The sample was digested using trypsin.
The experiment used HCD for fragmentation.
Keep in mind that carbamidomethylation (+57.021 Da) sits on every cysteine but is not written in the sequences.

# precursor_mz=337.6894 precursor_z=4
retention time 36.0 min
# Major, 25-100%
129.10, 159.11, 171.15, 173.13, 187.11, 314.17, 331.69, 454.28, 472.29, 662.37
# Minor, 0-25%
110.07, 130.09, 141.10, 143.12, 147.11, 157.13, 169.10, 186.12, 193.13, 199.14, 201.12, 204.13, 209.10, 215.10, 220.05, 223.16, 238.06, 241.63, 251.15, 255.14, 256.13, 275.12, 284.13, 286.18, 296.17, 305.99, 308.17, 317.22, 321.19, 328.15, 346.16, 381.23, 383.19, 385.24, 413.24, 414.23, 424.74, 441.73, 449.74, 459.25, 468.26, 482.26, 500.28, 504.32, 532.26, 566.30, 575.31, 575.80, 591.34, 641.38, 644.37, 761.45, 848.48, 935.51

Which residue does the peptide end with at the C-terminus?
K, that is, lysine.

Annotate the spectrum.
147.11 = y1, 204.13 = y2, 317.22 = y3, 159.11 = y3^2, 454.28 = y4, 591.34 = y5, 296.17 = y5^2, 662.37 = y6, 331.69 = y6^2, 761.45 = y7, 381.23 = y7^2, 848.48 = y8, 424.74 = y8^2, 935.51 = y9, 468.26 = y9^2, 575.31 = y11^2, 199.14 = b2, 314.17 = b3, 413.24 = b4, 129.10 = y1-18, 130.09 = y1-17, 186.12 = y2-18, 187.11 = y2-17, 459.25 = y9-18^2, 566.30 = y11-18^2, 482.26 = b5-18, 171.15 = a2, 286.18 = a3, 385.24 = a4, 209.10 = AH internal, 215.10 = VN(+0.98) internal, 223.16 = HI-28 internal, 251.15 = HI internal, 275.12 = HH internal, 308.17 = VAH internal, 346.16 = AHH internal, 110.07 = H immonium

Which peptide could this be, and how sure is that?
VVN(+0.98)VSSVAHHIGK
ID confidence: 0.99

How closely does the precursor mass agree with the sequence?
The error is -1.6 ppm relative to the theoretical m/z of 337.6899.

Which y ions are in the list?
y1, y2, y3, y4, y5, y6, y7, y8, y9 and y11.